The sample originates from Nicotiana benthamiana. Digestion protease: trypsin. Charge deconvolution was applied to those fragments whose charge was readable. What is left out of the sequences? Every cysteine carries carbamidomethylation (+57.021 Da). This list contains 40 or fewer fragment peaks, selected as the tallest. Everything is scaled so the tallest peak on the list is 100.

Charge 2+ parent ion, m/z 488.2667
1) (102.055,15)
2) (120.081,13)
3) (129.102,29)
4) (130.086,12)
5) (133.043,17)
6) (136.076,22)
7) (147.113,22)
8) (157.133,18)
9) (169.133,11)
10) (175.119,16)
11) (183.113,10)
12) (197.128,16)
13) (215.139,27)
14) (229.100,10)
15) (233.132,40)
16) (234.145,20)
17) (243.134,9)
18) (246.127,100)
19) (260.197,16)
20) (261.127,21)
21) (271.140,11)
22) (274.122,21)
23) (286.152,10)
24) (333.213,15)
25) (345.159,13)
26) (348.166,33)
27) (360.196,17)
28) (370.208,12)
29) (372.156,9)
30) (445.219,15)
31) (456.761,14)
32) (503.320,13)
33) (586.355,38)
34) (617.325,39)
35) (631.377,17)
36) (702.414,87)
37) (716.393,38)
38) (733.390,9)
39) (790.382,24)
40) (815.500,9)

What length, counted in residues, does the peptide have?
Number of residues: 9.

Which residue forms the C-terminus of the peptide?
K (lysine).

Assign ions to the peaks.
147.113 = y1 +K; 234.145 = y2 +S; 333.213 = y3 +V; 503.320 = y5 +AV; 631.377 = y6 +Q; 702.414 = y7 +A; 815.500 = y8 +L; 274.122 = b2 +CL; 345.159 = b3 +A; 129.102 = y1-H2O; 130.086 = y1-NH3; 133.043 = a1; 246.127 = a2; 271.140 = internal AQA; 370.208 = internal AQAV

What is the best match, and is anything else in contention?
CLAQAVVSK, confident